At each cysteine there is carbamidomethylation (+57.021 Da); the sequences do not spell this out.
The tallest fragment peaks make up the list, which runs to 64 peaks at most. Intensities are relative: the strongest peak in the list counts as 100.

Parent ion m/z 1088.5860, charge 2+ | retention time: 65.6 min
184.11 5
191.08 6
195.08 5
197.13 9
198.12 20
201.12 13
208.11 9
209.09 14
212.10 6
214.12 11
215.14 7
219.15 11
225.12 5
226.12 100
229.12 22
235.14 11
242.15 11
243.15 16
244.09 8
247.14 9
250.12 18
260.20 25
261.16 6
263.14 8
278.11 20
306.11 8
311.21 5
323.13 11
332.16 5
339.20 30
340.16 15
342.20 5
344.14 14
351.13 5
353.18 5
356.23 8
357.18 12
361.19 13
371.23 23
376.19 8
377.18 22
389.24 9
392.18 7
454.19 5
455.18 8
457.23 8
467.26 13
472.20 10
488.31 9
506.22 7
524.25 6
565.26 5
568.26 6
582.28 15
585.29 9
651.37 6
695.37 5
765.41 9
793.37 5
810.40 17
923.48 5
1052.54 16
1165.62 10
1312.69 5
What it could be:
1. KNPQLQDLDIFVNYVEIK, confident, 99%
PTMs: none
Molecular formula: C100H158N24O30
Error: -0.1 ppm
Matched intensity: 55%
Backbone bonds with an ion: 9 of 17
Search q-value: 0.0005
Neutral mass: 2175.157 Da
Order not shown by the fragments: K1-N2, P3-D9, I17-K18
Fragment ions: 226.12 (b2-17) | 243.15 (b2) | 260.20 (y2) | 339.20 (PQL internal) | 340.16 (NPQ internal) | 342.20 (LDI internal) | 344.14 (DLD internal) | 357.18 (LQD internal) | 361.19 (FVN internal) | 371.23 (y3-18) | 376.19 (DIF internal) | 377.18 (VNY internal) | 389.24 (y3) | 392.18 (YVE internal) | 457.23 (DLDI internal) | 467.26 (PQLQ internal) | 472.20 (QDLD internal) | 488.31 (y4) | 506.22 (NYVE internal) | 524.25 (FVNY internal) | 582.28 (PQLQD internal) | 651.37 (y5) | 695.37 (PQLQDL internal) | 765.41 (y6) | 1052.54 (b9) | 1165.62 (b10) | 1312.69 (b11)

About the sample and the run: For digestion, trypsin was used. The fragmentation method was HCD.